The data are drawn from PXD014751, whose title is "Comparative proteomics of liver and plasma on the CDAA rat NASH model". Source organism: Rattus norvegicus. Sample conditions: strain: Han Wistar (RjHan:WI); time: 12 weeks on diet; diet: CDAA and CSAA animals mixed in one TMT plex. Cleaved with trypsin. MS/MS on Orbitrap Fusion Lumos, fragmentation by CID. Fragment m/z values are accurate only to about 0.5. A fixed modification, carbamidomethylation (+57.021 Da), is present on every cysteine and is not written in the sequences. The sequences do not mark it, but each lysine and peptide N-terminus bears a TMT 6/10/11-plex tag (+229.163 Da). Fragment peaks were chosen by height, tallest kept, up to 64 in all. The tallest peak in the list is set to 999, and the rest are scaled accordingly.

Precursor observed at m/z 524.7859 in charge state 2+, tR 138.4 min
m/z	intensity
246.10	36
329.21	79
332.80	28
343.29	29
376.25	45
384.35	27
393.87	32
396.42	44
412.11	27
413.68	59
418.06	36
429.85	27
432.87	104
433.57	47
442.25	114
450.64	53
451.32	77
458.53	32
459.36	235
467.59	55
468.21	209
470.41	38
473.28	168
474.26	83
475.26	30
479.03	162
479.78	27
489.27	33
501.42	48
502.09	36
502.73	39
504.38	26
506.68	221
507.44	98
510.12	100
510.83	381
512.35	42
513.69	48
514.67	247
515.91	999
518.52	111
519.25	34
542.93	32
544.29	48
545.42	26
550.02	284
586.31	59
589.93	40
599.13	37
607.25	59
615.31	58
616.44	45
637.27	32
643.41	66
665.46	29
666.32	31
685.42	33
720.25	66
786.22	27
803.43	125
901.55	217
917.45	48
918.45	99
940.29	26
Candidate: VIGSGCNL
Posterior probability: 99%
Next best: none close
PTMs: only the fixed ones
Elemental formula: C41[13C]4H78N11[15N]O14S
Calculated monoisotopic mass: 1047.5586 Da
Matched intensity: 29%
Cleavages seen: 6 of 7
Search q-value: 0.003
Stretches of unproven order: G3-S4
Labelled peaks:
- 246.10: y2
- 329.21: b1
- 442.25: b2
- 515.91: p-H2O^2
- 586.31: b4
- 607.25: y6
- 615.31: a5
- 643.41: b5
- 720.25: y7
- 803.43: b6
- 917.45: b7